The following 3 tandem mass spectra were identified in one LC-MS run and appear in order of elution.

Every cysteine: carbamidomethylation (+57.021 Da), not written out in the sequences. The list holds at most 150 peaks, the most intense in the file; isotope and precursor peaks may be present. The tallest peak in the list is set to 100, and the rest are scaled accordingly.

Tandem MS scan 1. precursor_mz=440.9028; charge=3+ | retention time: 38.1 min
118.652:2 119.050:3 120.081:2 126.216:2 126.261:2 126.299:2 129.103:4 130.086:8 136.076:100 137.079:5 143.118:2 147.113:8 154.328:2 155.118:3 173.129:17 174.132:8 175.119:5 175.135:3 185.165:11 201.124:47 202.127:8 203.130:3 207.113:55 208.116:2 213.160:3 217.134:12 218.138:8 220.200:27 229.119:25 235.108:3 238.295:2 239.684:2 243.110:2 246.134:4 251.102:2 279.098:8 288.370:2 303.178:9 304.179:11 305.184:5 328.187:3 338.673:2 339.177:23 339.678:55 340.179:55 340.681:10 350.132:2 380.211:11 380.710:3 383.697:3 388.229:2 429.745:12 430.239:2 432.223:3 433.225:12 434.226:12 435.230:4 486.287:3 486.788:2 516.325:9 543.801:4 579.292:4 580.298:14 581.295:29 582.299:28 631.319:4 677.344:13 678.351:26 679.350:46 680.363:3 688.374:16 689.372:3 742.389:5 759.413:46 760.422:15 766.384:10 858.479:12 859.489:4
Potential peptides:
* AYDLVAGDRNVK, 99%
Modifications: none
Molecular formula: C57H93N17O19
Protein: Glycerol-3-phosphate dehydrogenase (Gpo1, Q7K569)
Order not shown by the fragments: A1-Y2, G7-D8, R9-V11
Ions assigned:
ion	m/z
y1	147.11
y4	516.33
y6	688.37
y7	759.41
y7²⁺	380.21
y8	858.48
y8²⁺	429.75
y9²⁺	486.29
y10²⁺	543.80
b2	235.11
b3	350.13
y1-H2O	129.10
y1-NH3	130.09
y7-NH3	742.39
b11-NH3²⁺	579.29
a2	207.11
int(DLV)	328.19
immonium Y	136.08
immonium Y+i	137.08
a2+i	208.12
y7²⁺+i	380.71
y9²⁺+i	486.79
y6+i	689.37
y7+i	760.42
y8+i	859.49

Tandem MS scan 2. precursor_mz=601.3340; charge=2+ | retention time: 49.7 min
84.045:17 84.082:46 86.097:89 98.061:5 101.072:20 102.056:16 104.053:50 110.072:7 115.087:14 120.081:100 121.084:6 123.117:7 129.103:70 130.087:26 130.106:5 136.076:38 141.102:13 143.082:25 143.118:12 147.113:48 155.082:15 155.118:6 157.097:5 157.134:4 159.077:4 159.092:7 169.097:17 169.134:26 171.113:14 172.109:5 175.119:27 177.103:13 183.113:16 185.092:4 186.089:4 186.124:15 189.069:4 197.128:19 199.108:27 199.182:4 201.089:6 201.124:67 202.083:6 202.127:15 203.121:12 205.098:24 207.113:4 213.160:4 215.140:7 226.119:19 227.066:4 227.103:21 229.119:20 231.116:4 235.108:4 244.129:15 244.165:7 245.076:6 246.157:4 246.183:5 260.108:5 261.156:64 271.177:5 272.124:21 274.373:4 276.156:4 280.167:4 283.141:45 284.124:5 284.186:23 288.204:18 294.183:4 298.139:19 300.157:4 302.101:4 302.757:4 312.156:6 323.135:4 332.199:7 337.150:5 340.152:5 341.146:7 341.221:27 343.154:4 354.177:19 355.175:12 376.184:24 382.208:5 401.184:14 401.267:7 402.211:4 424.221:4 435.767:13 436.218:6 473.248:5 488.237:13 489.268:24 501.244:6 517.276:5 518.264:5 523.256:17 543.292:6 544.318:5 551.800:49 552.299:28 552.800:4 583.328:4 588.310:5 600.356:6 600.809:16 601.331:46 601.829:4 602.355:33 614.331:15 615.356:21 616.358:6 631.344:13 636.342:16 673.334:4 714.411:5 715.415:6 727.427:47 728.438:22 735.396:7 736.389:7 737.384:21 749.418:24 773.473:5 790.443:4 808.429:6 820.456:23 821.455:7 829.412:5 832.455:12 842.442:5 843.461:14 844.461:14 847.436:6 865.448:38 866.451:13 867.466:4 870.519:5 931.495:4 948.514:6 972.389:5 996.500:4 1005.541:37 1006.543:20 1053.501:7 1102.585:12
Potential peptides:
* VPGQAFLIDNK, 99%
Modifications: none
Molecular formula: C55H88N14O16
Protein: Nuclear protein MDM1 (Dmel\CG17816, A8JQV3)
Order not shown by the fragments: F6-L7
Ions assigned:
ion	m/z
y1	147.11
y2	261.16
y3	376.18
y4	489.27
y6	749.42
y7	820.46
y8	948.51
y9	1005.54
y10	1102.59
y10²⁺	551.80
b2	197.13
b4	382.21
y1-H2O	129.10
y1-NH3	130.09
y2-NH3	244.13
y8-NH3	931.50
y10-NH3²⁺	543.29
b5-NH3	436.22
a2	169.13
prec²⁺	601.33
int(PGQ)	283.14
int(AFL)	332.20
int(PGQA)	354.18
int(PGQAF)	501.24
int(PGQAFL)	614.33
immonium Q-NH3	84.05
immonium K-NH3	84.08
immonium L/I	86.10
immonium Q	101.07
immonium F	120.08
immonium F+i	121.08
y1-H2O+i	130.11
y10²⁺+i	552.30
y10²⁺+2i	552.80
prec²⁺+i	601.83
y7+i	821.46
y9+i	1006.54

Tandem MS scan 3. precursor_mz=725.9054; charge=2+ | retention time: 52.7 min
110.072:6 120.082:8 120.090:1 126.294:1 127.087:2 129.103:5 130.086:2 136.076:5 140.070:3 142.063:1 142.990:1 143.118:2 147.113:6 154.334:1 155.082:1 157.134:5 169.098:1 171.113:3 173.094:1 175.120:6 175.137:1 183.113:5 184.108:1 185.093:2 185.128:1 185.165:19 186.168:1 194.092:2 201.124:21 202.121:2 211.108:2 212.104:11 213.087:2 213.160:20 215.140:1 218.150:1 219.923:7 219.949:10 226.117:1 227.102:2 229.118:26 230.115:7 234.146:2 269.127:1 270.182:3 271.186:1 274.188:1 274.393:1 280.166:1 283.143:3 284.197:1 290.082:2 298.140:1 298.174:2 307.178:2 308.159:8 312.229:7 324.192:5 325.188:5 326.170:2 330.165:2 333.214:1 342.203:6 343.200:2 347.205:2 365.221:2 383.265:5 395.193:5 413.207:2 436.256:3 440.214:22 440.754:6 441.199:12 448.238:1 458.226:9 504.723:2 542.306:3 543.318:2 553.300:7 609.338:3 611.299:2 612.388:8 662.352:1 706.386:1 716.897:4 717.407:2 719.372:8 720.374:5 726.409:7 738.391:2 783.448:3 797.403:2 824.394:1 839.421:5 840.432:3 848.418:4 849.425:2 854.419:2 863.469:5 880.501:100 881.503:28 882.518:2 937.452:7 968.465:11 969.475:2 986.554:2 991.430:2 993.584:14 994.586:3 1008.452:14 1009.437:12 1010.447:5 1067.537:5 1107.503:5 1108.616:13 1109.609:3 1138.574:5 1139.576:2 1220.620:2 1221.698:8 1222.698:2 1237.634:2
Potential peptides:
* QTIDIPGNPQIVR, 99%
Modifications: none
Molecular formula: C63H107N19O20
Protein: UPAR/Ly6 domain-containing protein CG9338 (CG9338, Q9VIH9)
Order not shown by the fragments: Q1-T2, G7-N8, P9-I11
Ions assigned:
ion	m/z
y1	175.12
y2	274.19
y5	612.39
y7	783.45
y8	880.50
y8²⁺	440.75
y9	993.58
y10	1108.62
y11	1221.70
b2	230.12
b3	343.20
b4	458.23
b8	839.42
y8-NH3	863.47
b2-H2O	212.10
b2-NH3	213.09
b3-H2O	325.19
b3-NH3	326.17
b4-H2O	440.21
b4-NH3	441.20
b5-H2O	553.30
a2	202.12
prec-H2O²⁺	716.90
int(PG-CO)	127.09
int(PG)	155.08
int(IV-CO)	185.17
int(IV)	213.16
int(TI)	215.14
int(PQ)	226.12
int(PGN)	269.13
int(TID)	330.17
int(IV-CO)+i	186.17
b8+i	840.43
y8+i	881.50
y9+i	994.59
y11+i	1222.70
Looks chimeric with: EVLVCEGPEAFAK, charge 2, m/z 724.86; its peaks: y1 147.11, y2 218.15, b2 229.12, b3 342.20, y3 365.22, y4 436.26, y6 662.35, y7 719.37, y8 848.42, y9 1008.45

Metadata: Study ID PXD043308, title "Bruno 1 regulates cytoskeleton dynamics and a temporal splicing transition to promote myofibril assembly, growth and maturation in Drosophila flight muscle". Sample origin: Drosophila melanogaster. Recorded for this sample: material: flight muscle. Peptides were generated by digestion with trypsin. These are HCD spectra acquired on Q Exactive HF.